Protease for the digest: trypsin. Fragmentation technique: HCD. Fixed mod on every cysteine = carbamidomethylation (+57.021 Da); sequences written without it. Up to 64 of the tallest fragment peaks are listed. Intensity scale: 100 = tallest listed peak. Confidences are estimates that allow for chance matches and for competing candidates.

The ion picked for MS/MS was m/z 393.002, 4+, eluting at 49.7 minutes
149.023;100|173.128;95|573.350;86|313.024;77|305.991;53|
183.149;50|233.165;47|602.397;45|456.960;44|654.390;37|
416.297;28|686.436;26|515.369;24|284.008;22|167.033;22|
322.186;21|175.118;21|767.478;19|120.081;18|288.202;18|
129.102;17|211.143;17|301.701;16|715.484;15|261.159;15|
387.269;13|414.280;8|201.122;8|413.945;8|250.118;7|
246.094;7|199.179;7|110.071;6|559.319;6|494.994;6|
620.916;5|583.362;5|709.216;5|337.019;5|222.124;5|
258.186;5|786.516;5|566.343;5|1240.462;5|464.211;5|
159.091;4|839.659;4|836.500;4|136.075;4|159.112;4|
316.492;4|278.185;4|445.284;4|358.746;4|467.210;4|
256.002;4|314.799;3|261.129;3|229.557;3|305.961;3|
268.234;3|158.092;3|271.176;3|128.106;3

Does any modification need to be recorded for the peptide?
Modifications to report: none.

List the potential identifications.
SLEARIIALSVKIR
Posterior probability: 0.99

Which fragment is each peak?
y1-NH3 = 158.092, a2 = 173.128, y1 = 175.118, b2 = 201.122, y4++ = 258.186, y2-NH3 = 271.176, y2 = 288.202, y5++ = 301.701, y11+++ = 413.945, y11+++ iso1 = 414.280, y3 = 416.297, y12+++ = 456.960, y4 = 515.369, y5 = 602.397, y6 = 715.484, y7 = 786.516, b8-H2O = 836.500

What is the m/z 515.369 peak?
That peak, m/z 515.369, is y4: the last 4 residues (VKIR), charge 1+.

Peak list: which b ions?
b2.

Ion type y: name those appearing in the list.
y1, y2, y3, y4, y5, y6, y7, y11 and y12.

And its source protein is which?
Small ribosomal subunit protein uS15m (MRPS15, P82914), residues 124 to 137.